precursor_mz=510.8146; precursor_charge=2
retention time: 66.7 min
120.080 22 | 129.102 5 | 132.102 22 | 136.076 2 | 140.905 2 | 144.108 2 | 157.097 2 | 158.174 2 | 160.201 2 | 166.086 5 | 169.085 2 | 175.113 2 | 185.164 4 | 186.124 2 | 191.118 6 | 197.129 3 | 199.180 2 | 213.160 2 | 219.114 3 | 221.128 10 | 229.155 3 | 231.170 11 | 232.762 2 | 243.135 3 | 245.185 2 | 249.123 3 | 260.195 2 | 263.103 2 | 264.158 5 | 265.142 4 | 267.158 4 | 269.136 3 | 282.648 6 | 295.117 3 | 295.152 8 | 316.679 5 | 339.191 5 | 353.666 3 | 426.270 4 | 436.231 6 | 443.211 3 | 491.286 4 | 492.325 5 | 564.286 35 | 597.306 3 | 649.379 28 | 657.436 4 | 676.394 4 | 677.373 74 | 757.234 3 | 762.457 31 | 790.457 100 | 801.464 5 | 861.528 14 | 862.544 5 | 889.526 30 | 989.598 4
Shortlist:
1) [-17.0265]-QPARQILVL (confidence 98%)
Chemical formula: C47H81N13O12 | Mass error: +1.8 ppm | Explained intensity: 69% | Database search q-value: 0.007 | Source protein: Sterol regulatory element-binding protein cleavage-activating protein (SCAP, Q12770) | Taxon: Homo sapiens
Assigned peaks:
132.102,y1+
213.160,y2-H2O+
231.170,y2+
263.103,b3-NH3+
282.648,b5++
339.191,b6++
436.231,b4+
564.286,b5+
649.379,a6+
677.373,b6+
762.457,a7+
790.457,b7+
861.528,a8+
889.526,b8+

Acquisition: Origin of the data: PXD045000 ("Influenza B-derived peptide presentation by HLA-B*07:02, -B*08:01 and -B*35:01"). Taxonomy: Homo sapiens. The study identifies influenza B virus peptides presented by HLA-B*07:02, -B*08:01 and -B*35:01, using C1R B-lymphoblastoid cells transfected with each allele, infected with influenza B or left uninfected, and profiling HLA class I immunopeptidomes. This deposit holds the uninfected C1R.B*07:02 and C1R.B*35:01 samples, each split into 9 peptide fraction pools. The sample: strain: C1R.B*07:02; material: B-lymphoblastoid cells; genotype: transfected with HLA-B*07:02; treatment: uninfected; extract: HLA class I peptides immunopurified with W6/32 antibody; fraction: pool 2. The peptides under study were measured in the absence of a protease digestion step. Instrument used: Q Exactive.